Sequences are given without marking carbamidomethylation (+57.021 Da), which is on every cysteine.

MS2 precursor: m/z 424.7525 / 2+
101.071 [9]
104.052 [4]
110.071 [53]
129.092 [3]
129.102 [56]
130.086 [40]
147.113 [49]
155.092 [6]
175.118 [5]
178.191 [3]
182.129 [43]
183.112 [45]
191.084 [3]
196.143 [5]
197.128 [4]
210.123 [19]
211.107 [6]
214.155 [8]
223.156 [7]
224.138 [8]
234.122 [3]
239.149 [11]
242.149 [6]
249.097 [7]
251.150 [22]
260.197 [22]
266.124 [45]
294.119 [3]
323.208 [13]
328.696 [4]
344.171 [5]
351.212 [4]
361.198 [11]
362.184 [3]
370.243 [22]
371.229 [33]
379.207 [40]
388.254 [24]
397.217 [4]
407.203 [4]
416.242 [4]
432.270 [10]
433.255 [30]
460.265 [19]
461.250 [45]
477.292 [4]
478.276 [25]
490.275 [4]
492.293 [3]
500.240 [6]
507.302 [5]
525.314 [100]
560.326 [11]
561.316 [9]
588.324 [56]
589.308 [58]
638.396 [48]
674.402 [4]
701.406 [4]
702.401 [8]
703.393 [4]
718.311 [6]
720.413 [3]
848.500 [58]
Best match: (pyro)-QVLHQLK, secure, 99%
Formula: C39H65N11O10; Calculated mass: 847.4916 Da; Share of listed intensity explained: 74%; Cleavages seen: 5 of 6; Order taken from the database: Q1-V2
Assignments: immonium Q at 101.071 | immonium H at 110.071 | y1-H2O at 129.102 | y1-NH3 at 130.086 | y1 at 147.113 | a2 at 183.112 | b2 at 211.107 | int(QL-CO) at 214.155 | int(LH-CO) at 223.156 | int(QL) at 242.149 | int(LH) at 251.150 | y2 at 260.197 | int(HQ) at 266.124 | y3-H2O at 370.243 | y3-NH3 at 371.229 | int(LHQ) at 379.207 | y3 at 388.254 | precursor-NH3++ at 416.242 | a4 at 433.255 | b4 at 461.250 | int(VLHQ) at 478.276 | int(LHQL) at 492.293 | y4-H2O at 507.302 | y4 at 525.314 | a5 at 561.316 | b5 at 589.308 | y5 at 638.396 | precursor at 848.500

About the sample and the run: Enzyme used for proteolysis: trypsin. MS/MS acquired on Orbitrap Fusion Lumos.